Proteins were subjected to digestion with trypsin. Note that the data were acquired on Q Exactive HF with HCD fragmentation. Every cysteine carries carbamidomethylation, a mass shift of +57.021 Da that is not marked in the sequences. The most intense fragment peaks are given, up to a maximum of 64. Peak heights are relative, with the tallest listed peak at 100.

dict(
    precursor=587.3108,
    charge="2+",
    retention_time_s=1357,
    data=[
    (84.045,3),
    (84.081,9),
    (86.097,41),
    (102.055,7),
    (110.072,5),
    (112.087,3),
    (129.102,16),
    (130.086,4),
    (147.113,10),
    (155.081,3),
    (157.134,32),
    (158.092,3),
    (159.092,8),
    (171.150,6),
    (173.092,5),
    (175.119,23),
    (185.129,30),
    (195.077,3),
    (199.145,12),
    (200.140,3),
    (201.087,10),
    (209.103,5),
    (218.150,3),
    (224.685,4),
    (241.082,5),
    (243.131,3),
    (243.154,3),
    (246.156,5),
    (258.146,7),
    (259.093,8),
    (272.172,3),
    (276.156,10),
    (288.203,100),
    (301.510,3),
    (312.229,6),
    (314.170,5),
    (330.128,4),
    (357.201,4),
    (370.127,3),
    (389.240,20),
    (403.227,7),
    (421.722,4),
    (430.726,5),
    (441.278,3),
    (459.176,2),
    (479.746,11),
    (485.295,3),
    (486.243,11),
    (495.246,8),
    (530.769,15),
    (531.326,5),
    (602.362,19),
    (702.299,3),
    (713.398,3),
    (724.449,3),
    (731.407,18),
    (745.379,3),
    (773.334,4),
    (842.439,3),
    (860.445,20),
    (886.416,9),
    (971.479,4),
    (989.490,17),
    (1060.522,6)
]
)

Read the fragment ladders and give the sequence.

The 2+ precursor ion, m/z 587.3108, has neutral mass 1172.607 Da.

y-ion series, C-terminus onward, starting at 19.018 (water plus a proton):
y1 175.119: +156.101 = R
y2 288.203: +113.084 = L/I
y3 403.227: +115.024 = D
y4 531.326: +128.099 = K
y5 602.362: +71.036 = A
y6 731.407: +129.045 = E
y7 860.445: +129.038 = E
y8 989.490: +129.045 = E
y9 1060.522: +71.032 = A
From: last y ion; to: whole peptide (MH+); difference: 113.09 = L/I

b series | from N-terminus | start H+ (1.007):
b2 185.129: +184.122 = perhaps A + L/I (order unknown)
b3 314.170: +129.041 = E
b? 886.416: +572.246 = a gap, not read here
Interval from the last b ion to the full peptide (MH+ less H2O): 269.19 = perhaps L/I + R (order unknown)

Spectrum assigned to LAEEEAKDLR (calc. 1172.604 Da). The steps do not tell L from I, so the letters chosen there are not shown by the ladders.

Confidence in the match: firm
Fragment ions: 84.045 imm(E-H2O) | 84.081 imm(K-NH3) | 86.097 imm(L/I) | 102.055 imm(E) | 112.087 imm(R-NH3) | 157.134 a_2+ | 158.092 y_1-NH3+ | 173.092 int AE-CO | 175.119 y_1+ | 185.129 b_2+ | 200.140 int AK | 201.087 int AE | 241.082 int EE-H2O | 259.093 int EE | 288.203 y_2+ | 314.170 b_3+ | 330.128 int AEE | 357.201 y_6-H2O++ | 403.227 y_3+ | 421.722 y_7-H2O++ | 430.726 y_7++ | 486.243 y_8-H2O++ | 495.246 y_8++ | 530.769 y_9++ | 531.326 y_4+ | 602.362 y_5+ | 713.398 y_6-H2O+ | 731.407 y_6+ | 842.439 y_7-H2O+ | 860.445 y_7+ | 886.416 b_8+ | 971.479 y_8-H2O+ | 989.490 y_8+ | 1060.522 y_9+